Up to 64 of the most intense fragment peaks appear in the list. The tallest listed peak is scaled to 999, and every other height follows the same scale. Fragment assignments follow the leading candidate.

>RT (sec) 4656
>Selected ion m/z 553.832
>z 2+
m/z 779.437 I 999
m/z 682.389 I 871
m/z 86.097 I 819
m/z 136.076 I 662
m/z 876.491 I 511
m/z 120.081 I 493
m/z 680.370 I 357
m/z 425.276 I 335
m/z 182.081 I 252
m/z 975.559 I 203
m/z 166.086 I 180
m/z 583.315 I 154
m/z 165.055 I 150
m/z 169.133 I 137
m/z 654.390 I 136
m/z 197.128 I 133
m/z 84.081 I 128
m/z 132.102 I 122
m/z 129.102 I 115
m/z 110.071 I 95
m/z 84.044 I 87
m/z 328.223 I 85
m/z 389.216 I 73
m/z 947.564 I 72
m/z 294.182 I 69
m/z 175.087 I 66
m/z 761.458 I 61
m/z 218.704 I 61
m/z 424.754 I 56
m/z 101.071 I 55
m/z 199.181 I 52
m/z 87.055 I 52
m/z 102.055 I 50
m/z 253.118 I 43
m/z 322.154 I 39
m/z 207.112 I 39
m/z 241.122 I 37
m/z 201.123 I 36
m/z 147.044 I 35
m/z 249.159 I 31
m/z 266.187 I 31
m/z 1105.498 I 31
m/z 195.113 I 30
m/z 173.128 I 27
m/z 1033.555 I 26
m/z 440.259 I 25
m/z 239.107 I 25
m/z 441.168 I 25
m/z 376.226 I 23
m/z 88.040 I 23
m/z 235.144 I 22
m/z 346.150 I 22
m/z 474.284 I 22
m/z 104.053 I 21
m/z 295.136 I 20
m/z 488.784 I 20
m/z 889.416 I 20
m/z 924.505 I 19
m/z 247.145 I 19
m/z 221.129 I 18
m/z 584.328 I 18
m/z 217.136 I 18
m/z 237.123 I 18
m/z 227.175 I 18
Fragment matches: 84.044 [immonium E-H2O] | 86.097 [immonium L/I] | 102.055 [immonium E] | 132.102 [y1] | 169.133 [a2] | 173.128 [int. SL-CO] | 195.113 [int. PP] | 197.128 [b2] | 201.123 [int. SL] | 294.182 [int. PPV] | 328.223 [y3] | 425.276 [y4] | 440.259 [b4] | 583.315 [int. PRSLE] | 654.390 [a6] | 680.370 [int. PRSLEP] | 682.389 [b6] | 779.437 [b7] | 876.491 [b8] | 947.564 [a9] | 975.559 [b9]
Interpretation: VPRSLEPPVL, secure, 99%
Molecular formula: C51H87N13O14; Order not shown by the fragments: V1-P2, R3-S4, L5-E6

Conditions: Origin (species): Homo sapiens. Conditions of this sample: extract: MHC class I immunoprecipitated peptides. Take into account that no protease digestion was applied to these peptides. MS/MS acquired on orbitrap.